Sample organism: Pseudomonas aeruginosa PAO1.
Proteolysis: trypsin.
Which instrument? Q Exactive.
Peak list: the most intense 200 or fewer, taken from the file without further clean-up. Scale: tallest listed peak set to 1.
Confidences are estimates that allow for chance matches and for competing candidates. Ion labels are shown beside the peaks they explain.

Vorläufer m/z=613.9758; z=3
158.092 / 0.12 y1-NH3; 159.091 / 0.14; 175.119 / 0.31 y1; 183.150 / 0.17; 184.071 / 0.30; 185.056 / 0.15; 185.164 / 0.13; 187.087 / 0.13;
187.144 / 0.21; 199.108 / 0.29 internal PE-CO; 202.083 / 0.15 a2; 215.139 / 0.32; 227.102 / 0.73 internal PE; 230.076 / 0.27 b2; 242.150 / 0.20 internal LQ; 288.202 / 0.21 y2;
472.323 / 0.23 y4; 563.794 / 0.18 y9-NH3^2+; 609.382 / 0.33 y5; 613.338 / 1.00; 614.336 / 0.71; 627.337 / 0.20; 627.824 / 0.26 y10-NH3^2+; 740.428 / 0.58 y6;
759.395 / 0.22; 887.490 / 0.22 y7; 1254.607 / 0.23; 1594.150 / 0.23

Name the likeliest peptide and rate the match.
NDPELQQQFMHALLR
Match confidence: high, 99%
Also possible: none found